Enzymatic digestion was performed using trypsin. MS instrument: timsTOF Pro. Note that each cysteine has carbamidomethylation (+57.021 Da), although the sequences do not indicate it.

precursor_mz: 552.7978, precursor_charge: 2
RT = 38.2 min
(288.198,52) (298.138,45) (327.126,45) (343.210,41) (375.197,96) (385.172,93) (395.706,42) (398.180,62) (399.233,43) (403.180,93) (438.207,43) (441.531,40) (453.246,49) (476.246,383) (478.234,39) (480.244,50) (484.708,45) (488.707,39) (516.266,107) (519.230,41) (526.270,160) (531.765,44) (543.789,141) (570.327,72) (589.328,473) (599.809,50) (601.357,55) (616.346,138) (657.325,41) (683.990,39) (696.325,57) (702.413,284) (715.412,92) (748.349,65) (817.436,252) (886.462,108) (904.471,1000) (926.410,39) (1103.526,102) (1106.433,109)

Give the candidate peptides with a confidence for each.
SLSDLLTAER, very strong, 99%

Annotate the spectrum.
375.197  y3
476.246  y4
589.328  y5
702.413  y6
817.436  y7
904.471  y8
403.180  b4
516.266  b5
886.462  y8-H2O
385.172  b4-H2O
543.789  precursor-H2O(2+)

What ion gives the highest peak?
m/z 904.471: y8, the last 8 residues (SDLLTAER), charge 1+.